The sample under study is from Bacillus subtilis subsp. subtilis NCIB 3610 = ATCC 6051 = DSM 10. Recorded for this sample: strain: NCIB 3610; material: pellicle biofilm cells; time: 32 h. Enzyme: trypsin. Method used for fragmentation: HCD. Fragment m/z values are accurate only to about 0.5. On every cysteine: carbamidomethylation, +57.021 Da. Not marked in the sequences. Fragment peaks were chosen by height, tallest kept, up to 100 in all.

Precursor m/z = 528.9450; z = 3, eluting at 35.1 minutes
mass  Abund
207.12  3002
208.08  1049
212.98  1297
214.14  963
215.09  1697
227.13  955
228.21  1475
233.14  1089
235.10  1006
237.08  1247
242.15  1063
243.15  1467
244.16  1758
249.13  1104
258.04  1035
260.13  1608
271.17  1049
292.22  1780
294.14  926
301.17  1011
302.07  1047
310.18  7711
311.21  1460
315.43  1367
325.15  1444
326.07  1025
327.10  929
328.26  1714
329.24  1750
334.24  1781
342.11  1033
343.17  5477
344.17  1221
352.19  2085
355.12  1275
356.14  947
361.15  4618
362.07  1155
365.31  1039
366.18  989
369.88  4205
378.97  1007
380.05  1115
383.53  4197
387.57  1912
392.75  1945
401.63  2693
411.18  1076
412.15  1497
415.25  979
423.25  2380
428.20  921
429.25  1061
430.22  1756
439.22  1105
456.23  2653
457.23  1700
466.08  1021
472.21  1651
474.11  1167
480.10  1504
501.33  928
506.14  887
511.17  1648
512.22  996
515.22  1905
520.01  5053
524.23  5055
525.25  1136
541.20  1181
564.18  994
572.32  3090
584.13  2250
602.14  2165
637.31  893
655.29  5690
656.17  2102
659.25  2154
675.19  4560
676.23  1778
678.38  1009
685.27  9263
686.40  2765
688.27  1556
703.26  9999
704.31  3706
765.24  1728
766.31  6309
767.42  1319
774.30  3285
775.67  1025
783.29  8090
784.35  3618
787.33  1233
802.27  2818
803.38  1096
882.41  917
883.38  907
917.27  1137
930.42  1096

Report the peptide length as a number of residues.
It has 14 residues.

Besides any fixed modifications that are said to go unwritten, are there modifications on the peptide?
Nope.

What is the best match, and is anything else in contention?
GFRPGSTVQMTIYK, 99%

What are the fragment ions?
  310.18 y2
  343.17 b7-H2O²⁺ or b3-H2O
  352.19 b7²⁺
  361.15 b3
  362.07 b3 isotope
  401.63 b8²⁺
  423.25 y3
  515.22 b5
  524.23 y4
  525.25 y4 isotope
  564.18 y10²⁺
  602.14 b6
  637.31 y5-H2O
  655.29 y5
  656.17 y5 isotope
  703.26 b7
  704.31 b7 isotope
  783.29 y6
  784.35 y6 isotope
  802.27 b8
  803.38 b8 isotope
  882.41 y7
  930.42 b9

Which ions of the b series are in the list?
b3, b5, b6, b7, b8 and b9.

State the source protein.
Uncharacterized protein YncM (yncM, O31803), residues 140 to 153; it is shared, with other genes numbering 1.

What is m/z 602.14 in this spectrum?
The ion b6 gives the peak at m/z 602.14; it corresponds to the first 6 residues (GFRPGS), charge 1+.

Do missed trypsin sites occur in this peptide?
No, none.